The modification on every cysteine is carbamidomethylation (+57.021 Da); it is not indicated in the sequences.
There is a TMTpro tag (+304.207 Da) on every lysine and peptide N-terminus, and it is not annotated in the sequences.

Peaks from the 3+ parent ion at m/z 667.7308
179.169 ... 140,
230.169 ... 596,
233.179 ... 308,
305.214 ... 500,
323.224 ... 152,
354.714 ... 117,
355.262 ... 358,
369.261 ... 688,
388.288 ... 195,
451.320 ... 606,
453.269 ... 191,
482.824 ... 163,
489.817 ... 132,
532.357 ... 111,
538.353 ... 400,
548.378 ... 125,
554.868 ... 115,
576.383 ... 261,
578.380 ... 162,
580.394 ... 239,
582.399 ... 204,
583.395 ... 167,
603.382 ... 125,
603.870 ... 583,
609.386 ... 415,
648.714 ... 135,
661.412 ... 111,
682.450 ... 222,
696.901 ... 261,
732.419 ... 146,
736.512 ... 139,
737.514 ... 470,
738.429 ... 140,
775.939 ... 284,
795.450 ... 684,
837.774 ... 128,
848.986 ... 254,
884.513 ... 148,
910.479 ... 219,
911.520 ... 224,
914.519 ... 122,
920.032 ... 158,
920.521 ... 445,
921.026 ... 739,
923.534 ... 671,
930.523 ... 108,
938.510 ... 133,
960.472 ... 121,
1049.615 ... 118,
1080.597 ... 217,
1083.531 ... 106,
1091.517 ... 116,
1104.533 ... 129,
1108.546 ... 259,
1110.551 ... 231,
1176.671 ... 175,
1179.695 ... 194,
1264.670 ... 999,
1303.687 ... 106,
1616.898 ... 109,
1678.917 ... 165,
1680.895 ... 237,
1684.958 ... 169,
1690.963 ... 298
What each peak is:
ion	m/z
y(1) +K	451.320
y(2) +S	538.353
y(3) +A	609.386
y(4) +E	738.429
y(5) +G	795.450
y(6) +N(+0.98)	910.479
y(8) +GL	1080.597
y(10) +PS	1264.670
b(1) +K	737.514
b(1)++	369.261
b(4)++ +PSG	489.817
b(6)++ +LN(+0.98)	603.870
b(8)++ +GE	696.901
b(9)++ +A	732.419
b(10)++ +S	775.939
tag ion	305.214
Proposed peptide: KPSGLN(+0.98)GEASK
Confidence: 99%
Alternative assignments: nothing close
Formula: C69[13C]21H152N16[15N]6O27
Precursor mass error: -0.9 ppm
Bonds covered: 9 of 10
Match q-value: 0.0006
Species: Homo sapiens
Neutral mass: 2000.171 Da
Residues whose order the peaks leave open: P2-S3

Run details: The sample derives from Homo sapiens. Post-mortem spinal cord tissue from C9orf72 ALS patients treated with the antisense oligonucleotide BIIB078, untreated C9orf72 ALS cases and controls was profiled by global proteomics to assess target engagement and proteome changes. Samples were TMT-multiplexed in two batches, each fractionated offline by high-pH reversed-phase chromatography. Recorded for this sample: run type: fraction series; material: spinal cord tissue; extract: high-pH reversed-phase peptide fraction; fraction: 06. The digesting enzyme was trypsin. Fragmentation: HCD; instrument: Orbitrap Astral.